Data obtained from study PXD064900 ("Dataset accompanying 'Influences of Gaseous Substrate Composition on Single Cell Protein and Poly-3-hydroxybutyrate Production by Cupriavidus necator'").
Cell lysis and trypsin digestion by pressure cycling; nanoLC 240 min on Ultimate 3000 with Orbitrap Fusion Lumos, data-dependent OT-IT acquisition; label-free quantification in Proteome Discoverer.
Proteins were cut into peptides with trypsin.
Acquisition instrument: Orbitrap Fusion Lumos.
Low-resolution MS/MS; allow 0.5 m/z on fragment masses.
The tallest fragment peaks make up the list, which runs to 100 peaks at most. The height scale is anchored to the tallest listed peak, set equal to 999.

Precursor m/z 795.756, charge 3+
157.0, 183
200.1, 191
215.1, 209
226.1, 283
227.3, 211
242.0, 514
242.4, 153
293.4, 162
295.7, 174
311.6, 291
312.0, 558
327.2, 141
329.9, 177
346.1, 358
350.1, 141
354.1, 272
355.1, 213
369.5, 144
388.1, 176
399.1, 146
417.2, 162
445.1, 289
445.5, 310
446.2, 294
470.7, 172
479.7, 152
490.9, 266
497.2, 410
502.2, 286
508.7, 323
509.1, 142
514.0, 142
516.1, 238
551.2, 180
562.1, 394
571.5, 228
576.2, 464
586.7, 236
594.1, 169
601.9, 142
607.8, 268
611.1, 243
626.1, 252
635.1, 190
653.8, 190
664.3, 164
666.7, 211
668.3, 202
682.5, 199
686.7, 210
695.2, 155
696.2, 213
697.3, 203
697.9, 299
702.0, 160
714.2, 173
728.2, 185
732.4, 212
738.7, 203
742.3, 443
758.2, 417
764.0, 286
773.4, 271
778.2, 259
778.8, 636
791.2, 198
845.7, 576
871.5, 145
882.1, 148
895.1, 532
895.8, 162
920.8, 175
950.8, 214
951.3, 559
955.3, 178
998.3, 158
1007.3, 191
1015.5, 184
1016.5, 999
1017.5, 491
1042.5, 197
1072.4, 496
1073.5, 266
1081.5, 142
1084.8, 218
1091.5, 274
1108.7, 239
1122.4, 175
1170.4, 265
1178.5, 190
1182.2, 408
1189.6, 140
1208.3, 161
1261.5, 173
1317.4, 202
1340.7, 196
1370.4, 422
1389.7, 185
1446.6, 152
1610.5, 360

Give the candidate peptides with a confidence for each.
IKLELVGEDDAADPKTGTSVAQK
Confidence in the match: very high, 99%
Could also be: n/a

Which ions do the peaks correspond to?
1016.5 = y10, 845.7 = y17++, 951.3 = y19++, 895.1 = y18++, 242.0 = b2, 1072.4 = y21++, 1017.5 = y10 isotope, 758.2 = y22+++, 346.1 = y3, 508.7 = y10++, 445.1 = y4, 773.4 = y8-H2O, 696.2 = b6, 791.2 = y8, 695.2 = y14++, 601.9 = y12++, 327.2 = a3

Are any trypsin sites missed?
2, located after K2 and K15.

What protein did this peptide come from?
ABC-type transporter, periplasmic component: HAAT family (livK2, Q0K7B6), residues 92 to 114.